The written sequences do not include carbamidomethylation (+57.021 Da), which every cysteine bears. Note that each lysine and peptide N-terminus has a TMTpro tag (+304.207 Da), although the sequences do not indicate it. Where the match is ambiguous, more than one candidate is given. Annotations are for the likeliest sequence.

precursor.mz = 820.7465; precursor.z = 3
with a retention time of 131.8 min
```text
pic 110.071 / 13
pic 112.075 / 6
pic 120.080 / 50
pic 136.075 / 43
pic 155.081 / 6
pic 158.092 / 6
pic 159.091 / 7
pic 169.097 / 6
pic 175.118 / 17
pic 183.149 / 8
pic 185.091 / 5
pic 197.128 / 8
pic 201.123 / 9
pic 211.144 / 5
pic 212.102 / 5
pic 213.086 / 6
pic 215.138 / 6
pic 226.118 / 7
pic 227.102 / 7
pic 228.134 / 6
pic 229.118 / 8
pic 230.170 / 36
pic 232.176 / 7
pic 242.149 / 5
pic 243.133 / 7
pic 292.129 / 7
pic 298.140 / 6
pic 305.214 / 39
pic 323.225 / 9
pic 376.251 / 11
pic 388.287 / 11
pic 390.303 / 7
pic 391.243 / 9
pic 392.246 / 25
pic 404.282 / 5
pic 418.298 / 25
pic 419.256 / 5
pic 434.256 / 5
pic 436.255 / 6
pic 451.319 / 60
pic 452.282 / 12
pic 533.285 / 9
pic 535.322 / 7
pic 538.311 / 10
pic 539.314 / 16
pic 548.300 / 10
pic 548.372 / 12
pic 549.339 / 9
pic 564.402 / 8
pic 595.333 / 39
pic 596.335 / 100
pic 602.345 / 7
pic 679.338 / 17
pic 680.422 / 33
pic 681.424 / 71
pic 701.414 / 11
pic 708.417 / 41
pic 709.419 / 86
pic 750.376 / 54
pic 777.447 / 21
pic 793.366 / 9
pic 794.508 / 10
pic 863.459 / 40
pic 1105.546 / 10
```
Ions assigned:
  136.075 imm Y
  158.092 y1-NH3
  175.118 y1
  305.214 tag ion
  434.256 b1
  533.285 y4
  548.300 b2
  679.338 b3
  750.376 b4
  793.366 y6
  863.459 b5
  1105.546 y10
Leading candidate: ENMAIIESYGAALMEVVCR
Assignment confidence: 99%
Alternatives: -
Molecular formula: C99[13C]7H175N25[15N]2O33S3 | Theoretical neutral mass: 2459.2183 Da | Mass error: -0.3 ppm | Intensity explained: 22% | Bonds covered: 9 of 18 | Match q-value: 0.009 | Protein match: MKIAA0225 protein (Nup205, Q6ZQG1) | Taxon: Mus musculus | Precursor neutral mass: 2459.218 Da | Order taken from the database: I6-Y9, G10-L13, M14-E15, V16-C18

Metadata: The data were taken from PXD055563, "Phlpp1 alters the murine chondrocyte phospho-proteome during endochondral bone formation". The sample was taken from Mus musculus. Experimental condition: material: chondrocytes; extract: total protein (unenriched); fraction: 10. The proteins had been digested by trypsin. Measurements were performed with Orbitrap Fusion Lumos as the instrument.